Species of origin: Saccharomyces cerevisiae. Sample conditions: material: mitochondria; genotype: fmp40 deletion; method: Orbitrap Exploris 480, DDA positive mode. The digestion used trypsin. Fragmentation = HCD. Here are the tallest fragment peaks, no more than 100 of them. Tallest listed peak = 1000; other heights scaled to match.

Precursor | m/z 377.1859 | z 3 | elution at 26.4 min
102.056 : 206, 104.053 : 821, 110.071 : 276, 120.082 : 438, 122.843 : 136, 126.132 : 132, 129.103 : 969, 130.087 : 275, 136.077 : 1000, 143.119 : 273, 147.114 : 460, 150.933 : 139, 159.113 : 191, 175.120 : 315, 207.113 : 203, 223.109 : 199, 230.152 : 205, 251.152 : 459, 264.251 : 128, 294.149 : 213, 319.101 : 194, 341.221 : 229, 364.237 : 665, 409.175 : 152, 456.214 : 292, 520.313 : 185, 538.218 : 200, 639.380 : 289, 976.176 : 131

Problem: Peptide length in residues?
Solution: 9 amino acid residues.

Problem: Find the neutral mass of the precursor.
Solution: Applying (m/z − 1.00728) × 3 yields 1128.536 Da.

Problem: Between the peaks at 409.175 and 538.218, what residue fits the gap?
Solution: The residue matching the gap of 129.043 is glutamate (E), residue mass 129.043.

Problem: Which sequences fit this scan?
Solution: IHLPMEDM[+15.9949]K
Probability: 0.99
Not ruled out: none

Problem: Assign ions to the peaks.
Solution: y1+ 147.114; y2+ 294.149; y3+ 409.175; y4+ 538.218; b2+ 251.152; b3+ 364.237; y1-H2O+ 129.103; y1-NH3+ 130.087; y2-CH4SO+ 230.152; imm(E) 102.056; imm(M) 104.053; imm(H) 110.071